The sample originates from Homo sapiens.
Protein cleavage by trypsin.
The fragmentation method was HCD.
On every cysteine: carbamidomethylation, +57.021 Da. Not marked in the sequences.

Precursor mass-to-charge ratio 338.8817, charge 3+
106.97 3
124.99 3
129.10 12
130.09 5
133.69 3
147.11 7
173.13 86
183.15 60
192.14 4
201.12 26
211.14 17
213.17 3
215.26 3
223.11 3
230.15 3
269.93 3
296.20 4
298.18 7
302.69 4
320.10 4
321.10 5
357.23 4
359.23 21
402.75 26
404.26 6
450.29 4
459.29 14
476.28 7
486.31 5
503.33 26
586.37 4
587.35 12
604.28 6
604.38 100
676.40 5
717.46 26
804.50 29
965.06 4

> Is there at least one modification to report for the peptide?
Nope.

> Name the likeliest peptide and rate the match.
PLSITVRTK (confidence 99%)

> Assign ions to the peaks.
129.10 (y1-H2O), 130.09 (y1-NH3), 147.11 (y1), 173.13 (LS-CO internal), 183.15 (a2), 201.12 (LS internal), 211.14 (b2), 230.15 (y2-H2O), 298.18 (b3), 302.69 (y5(2+)), 357.23 (TVR internal), 359.23 (y6(2+)), 402.75 (y7(2+)), 404.26 (y3), 450.29 (y8-H2O(2+)), 459.29 (y8(2+)), 486.31 (y4-NH3), 503.33 (y4), 586.37 (y5-H2O), 587.35 (y5-NH3), 604.38 (y5), 717.46 (y6), 804.50 (y7)

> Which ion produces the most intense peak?
The ion at m/z 604.38 is y5, corresponding to the last 5 residues (TVRTK), charge 1+.

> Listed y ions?
y1, y3, y4, y5, y6, y7 and y8.

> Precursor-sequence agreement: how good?
We calculate m/z 338.8817, so the error is -0.1 ppm.

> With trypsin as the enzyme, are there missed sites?
It contains 1, located after R7.